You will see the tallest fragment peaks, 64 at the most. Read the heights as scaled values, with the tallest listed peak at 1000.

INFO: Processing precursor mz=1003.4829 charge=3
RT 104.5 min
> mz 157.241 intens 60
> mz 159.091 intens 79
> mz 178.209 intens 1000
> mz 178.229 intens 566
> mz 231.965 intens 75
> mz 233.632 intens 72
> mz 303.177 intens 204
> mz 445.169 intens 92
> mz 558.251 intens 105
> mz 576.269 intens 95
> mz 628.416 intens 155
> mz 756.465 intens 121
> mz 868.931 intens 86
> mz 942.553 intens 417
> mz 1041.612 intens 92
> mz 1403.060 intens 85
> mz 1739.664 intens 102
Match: (pyro)-QYTSLLGK(gg)M(ox)NSEEEDEVWQVIIGAR - 90%
Elemental formula: C130H202N34O46S
Theoretical neutral mass: 3007.4233 Da
Mass error: +1.2 ppm
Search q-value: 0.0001
Source protein: Diablo IAP-binding mitochondrial protein (DIABLO, Q9NR28)
Location: 116-140
Neutral mass: 3007.427 Da
Order taken from the database: Q1-L5, L6-E16, V20-I22, G23-R25
Fragment ions:
immonium W 159.091
y3 303.177
b4-H2O 445.169
b5-H2O 558.251
b5 576.269
y6 628.416
y7 756.465
y8 942.553
y9 1041.612

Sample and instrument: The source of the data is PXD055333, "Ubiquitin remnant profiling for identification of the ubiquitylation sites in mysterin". The sample was taken from Homo sapiens. Recorded for this sample: strain: HEK293T; material: cells; genotype: mysterin wild type overexpression; extract: K-ε-GG ubiquitin remnant peptide enrichment. The proteins had been digested by trypsin. Run on Orbitrap Fusion Lumos, fragmented with HCD.